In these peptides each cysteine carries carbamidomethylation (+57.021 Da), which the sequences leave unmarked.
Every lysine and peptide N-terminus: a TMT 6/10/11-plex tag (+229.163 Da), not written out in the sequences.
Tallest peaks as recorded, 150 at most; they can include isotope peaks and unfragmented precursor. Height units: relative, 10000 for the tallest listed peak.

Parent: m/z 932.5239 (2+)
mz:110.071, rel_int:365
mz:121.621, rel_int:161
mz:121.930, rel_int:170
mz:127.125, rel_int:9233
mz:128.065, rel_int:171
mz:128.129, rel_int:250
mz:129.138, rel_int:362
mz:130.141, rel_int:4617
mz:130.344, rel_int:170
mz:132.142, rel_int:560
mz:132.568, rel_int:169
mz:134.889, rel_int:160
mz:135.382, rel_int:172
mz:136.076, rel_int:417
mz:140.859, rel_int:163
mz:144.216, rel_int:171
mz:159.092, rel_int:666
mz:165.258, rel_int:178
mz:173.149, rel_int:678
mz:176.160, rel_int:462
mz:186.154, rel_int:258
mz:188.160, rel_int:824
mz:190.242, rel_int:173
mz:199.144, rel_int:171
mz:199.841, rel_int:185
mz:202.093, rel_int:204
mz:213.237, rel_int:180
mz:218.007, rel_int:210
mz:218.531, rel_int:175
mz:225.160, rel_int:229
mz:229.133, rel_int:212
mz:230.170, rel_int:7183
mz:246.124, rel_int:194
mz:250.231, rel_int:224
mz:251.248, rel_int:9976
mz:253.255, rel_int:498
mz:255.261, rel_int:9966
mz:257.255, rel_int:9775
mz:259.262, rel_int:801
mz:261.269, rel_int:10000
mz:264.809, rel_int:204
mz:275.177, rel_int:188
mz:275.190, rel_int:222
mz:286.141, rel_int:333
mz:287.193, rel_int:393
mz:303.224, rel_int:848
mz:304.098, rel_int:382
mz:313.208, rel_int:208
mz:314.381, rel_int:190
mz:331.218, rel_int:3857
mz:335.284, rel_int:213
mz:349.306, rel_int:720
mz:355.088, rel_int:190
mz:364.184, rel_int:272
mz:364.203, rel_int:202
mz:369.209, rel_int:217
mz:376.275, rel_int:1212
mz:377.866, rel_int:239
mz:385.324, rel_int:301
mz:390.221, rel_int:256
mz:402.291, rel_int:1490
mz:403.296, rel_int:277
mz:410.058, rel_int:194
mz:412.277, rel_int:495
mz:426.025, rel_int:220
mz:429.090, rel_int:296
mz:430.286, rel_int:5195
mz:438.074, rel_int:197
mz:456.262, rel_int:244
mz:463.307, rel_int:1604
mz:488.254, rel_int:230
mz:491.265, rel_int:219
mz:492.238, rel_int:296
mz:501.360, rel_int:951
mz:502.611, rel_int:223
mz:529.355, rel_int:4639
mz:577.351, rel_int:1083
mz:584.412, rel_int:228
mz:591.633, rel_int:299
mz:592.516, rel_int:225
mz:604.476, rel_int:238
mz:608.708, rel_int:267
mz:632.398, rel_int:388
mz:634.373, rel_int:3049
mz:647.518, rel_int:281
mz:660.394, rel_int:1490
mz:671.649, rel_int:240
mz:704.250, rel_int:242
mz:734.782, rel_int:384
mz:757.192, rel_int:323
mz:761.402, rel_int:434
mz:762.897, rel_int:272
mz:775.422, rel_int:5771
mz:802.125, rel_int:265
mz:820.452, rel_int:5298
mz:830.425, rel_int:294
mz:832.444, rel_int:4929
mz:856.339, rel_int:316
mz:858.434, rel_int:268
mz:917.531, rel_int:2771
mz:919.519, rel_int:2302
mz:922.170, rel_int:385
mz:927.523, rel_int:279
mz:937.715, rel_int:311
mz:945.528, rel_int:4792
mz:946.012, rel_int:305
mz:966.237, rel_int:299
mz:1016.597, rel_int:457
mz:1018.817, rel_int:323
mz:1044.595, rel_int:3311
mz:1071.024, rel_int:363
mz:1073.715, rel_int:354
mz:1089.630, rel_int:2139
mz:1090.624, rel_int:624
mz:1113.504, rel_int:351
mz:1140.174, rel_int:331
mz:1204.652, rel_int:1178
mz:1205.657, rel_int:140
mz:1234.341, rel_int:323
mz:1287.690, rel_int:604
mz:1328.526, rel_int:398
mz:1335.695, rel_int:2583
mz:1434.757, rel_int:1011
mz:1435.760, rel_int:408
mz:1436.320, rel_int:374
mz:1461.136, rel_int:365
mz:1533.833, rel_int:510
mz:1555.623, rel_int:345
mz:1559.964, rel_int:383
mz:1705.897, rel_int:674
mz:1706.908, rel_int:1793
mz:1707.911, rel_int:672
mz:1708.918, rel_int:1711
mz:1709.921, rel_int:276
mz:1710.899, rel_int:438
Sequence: TVVMDGLVWGNSK (prob. 99%)
Intensity explained: 56% | Backbone bonds with an ion: 12 of 12 | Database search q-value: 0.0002 | Protein match: Elongation factor 1-delta (MGAL_10B031759, A0A8B6E013) | Protein positions: 199-211 | Order not shown by the fragments: none
Matched peaks: 376.28: y(1) | 463.31: y(2) | 577.35: y(3) | 634.37: y(4) | 820.45: y(5) | 919.52: y(6) | 1089.63: y(8) | 1204.65: y(9) | 1335.70: y(10) | 1434.76: y(11) | 1533.83: y(12) | 331.22: b(1) | 430.29: b(2) | 529.36: b(3) | 660.39: b(4) | 775.42: b(5) | 832.44: b(6) | 945.53: b(7) | 1044.60: b(8) | 1287.69: b(10) | 412.28: b(2)-H2O | 927.52: b(7)-H2O | 303.22: a(1) | 402.29: a(2) | 501.36: a(3) | 632.40: a(4) | 917.53: a(7) | 1016.60: a(8) | 199.14: internal VV | 286.14: internal DGL | 304.10: internal MDG | 456.26: internal GLVW | 159.09: imm. W | 230.17: whole tag | 127.13: reporter | 128.13: reporter | 129.14: reporter | 130.14: reporter | 403.30: a(2) iso1 | 1205.66: y(9) iso1 | 1435.76: y(11) iso1

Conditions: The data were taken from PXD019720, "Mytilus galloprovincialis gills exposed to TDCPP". The sample was obtained from Mytilus galloprovincialis. The sample: run type: fraction series; material: gills; mixed conditions: control, solvent control (acetone) and TDCPP 10 µg/L at 7 and 28 days; extract: high pH reversed-phase peptide fraction; fraction: fraction 7. The proteins had been digested by trypsin. The measurements were made on LTQ Orbitrap Elite.